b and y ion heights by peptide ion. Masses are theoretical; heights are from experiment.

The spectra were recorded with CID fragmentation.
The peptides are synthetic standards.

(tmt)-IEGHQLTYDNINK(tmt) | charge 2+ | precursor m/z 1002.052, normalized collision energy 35
(343.254, 0.091) b1, (376.276, 0.106) y1, (472.297, 0.242) b2, (490.319, 0.227) y2, (529.318, 0.121) b3, (586.319, 0.045) b8++, (603.403, 0.091) y3, (666.377, 0.227) b4,
(669.367, 0.015) y9++, (700.854, 0.151) b10++, (717.446, 1.000) y4, (766.407, 0.061) y11++, (794.436, 0.424) b5, (814.418, 0.045) b12++, (830.928, 0.091) y12++, (832.473, 0.227) y5,
(907.520, 0.318) b6, (995.536, 0.030) y6, (1008.568, 0.030) b7, (1096.584, 0.364) y7, (1171.631, 0.091) b8, (1209.668, 0.348) y8, (1286.658, 0.803) b9, (1337.726, 0.121) y9,
(1400.701, 0.076) b10, (1474.785, 0.076) y10, (1513.785, 0.121) b11, (1531.807, 0.212) y11, (1627.828, 0.076) b12, (1660.849, 0.076) y12

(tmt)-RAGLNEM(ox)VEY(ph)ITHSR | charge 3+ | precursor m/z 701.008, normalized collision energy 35
(229.158, 0.070) b2++, (257.669, 0.070) b3++, (262.151, 0.240) y2, (307.174, 0.030) y5++, (314.211, 0.140) b4++, (371.232, 0.540) b5++, (386.271, 0.170) b1, (399.210, 0.360) y3,
(428.689, 0.170) y6++, (435.753, 0.810) b6++, (457.308, 0.160) b2, (493.211, 0.150) y7++, (500.258, 0.790) y4, (509.271, 0.830) b7++, (514.330, 0.270) b3, (542.745, 0.300) y8++,
(558.805, 0.490) b8++, (613.342, 0.490) y5, (616.263, 0.540) y9++, (623.327, 1.000) b9++, (627.414, 0.340) b4, (737.805, 0.240) y11++, (741.457, 0.270) b5, (744.841, 0.440) b10++,
(794.347, 0.170) y12++, (801.383, 0.280) b11++, (822.858, 0.170) y13++, (851.907, 0.030) b12++, (856.371, 0.630) y6, (858.377, 0.190) y14++, (870.500, 0.270) b6, (920.437, 0.170) b13++,
(963.953, 0.210) b14++, (985.414, 0.510) y7, (1017.535, 0.260) b7, (1084.482, 0.400) y8, (1116.603, 0.120) b8, (1231.518, 0.120) y9, (1245.646, 0.540) b9, (1360.560, 0.020) y10,
(1474.603, 0.020) y11, (1601.760, 0.020) b11

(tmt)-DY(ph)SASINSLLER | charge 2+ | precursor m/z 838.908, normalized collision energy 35
(304.162, 0.160) y2, (345.197, 0.630) b1, (366.206, 0.020) y6++, (417.246, 0.380) y3, (466.264, 0.030) y8++, (501.783, 0.020) y9++, (530.330, 0.230) y4, (588.227, 0.240) b2,
(617.362, 0.590) y5, (666.813, 0.090) y11++, (675.259, 0.300) b3, (731.405, 1.000) y6, (746.296, 0.600) b4, (833.328, 0.020) b5, (844.489, 0.170) y7, (931.521, 0.640) y8,
(946.412, 0.220) b6, (1002.558, 0.300) y9, (1060.455, 0.620) b7, (1089.590, 0.360) y10, (1147.487, 0.080) b8, (1260.571, 0.090) b9, (1332.620, 0.410) y11, (1373.655, 0.300) b10,
(1502.698, 0.640) b11

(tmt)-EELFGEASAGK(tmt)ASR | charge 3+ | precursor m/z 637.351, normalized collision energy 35
(333.188, 0.022) y3, (359.213, 0.130) b1, (374.237, 0.087) y5++, (409.756, 0.065) y6++, (453.272, 0.087) y7++, (488.255, 1.000) b2, (488.790, 0.761) y8++, (553.312, 0.043) y9++,
(581.823, 0.174) y10++, (601.339, 0.304) b3, (655.357, 0.217) y11++, (711.899, 0.500) y12++, (747.467, 0.109) y5, (748.408, 0.304) b4, (776.420, 0.370) y13++, (789.432, 0.217) b11++,
(805.429, 0.174) b5, (818.505, 0.043) y6, (824.951, 0.174) b12++, (868.467, 0.609) b13++, (905.537, 0.065) y7, (934.472, 0.457) b6, (976.574, 0.065) y8, (1005.509, 0.065) b7,
(1162.638, 0.022) y10, (1163.578, 0.043) b9

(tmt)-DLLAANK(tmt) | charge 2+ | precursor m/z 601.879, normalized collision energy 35
(316.700, 0.040) y4++, (345.197, 0.830) b1, (376.276, 0.820) y1, (429.784, 0.020) y6++, (458.281, 0.730) b2, (490.319, 0.410) y2, (561.356, 0.740) y3, (571.365, 0.910) b3,
(632.393, 0.970) y4, (642.402, 0.410) b4, (713.440, 0.370) b5, (745.477, 0.590) y5, (827.482, 1.000) b6, (858.561, 0.480) y6

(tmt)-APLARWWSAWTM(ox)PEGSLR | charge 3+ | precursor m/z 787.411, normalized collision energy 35
(432.257, 0.500) y4, (658.352, 0.500) y6, (727.898, 0.500) b10++, (851.940, 0.500) b12++, (964.988, 0.500) b14++, (1030.512, 1.000) y17++

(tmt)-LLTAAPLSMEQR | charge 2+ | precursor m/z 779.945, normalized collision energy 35
(303.178, 0.260) y2, (343.254, 0.470) b1, (432.220, 0.020) y3, (456.338, 0.390) b2, (557.386, 0.340) b3, (563.261, 0.030) y4, (628.423, 0.460) b4, (650.293, 0.070) y5,
(699.460, 1.000) b5, (763.377, 0.050) y6, (796.513, 0.030) b6, (860.429, 0.850) y7, (909.597, 0.140) b7, (931.467, 0.460) y8, (996.629, 0.100) b8, (1002.504, 0.440) y9,
(1103.551, 0.750) y10, (1127.670, 0.040) b9, (1216.635, 0.620) y11, (1256.712, 0.370) b10, (1384.771, 0.070) b11

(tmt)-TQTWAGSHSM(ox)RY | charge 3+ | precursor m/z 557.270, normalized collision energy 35
(338.182, 0.400) y2, (355.158, 0.600) y5++, (398.674, 0.200) y6++, (427.185, 0.400) y7++, (459.276, 0.600) b2, (462.703, 0.800) y8++, (485.218, 0.200) y3, (549.780, 0.400) b8++,
(560.324, 0.400) b3, (572.250, 1.000) y4, (593.296, 0.400) b9++, (709.309, 0.600) y5, (746.403, 0.800) b4, (796.341, 0.200) y6, (817.441, 0.600) b5, (853.362, 0.800) y7,
(874.462, 0.400) b6, (924.399, 0.400) y8, (961.494, 0.600) b7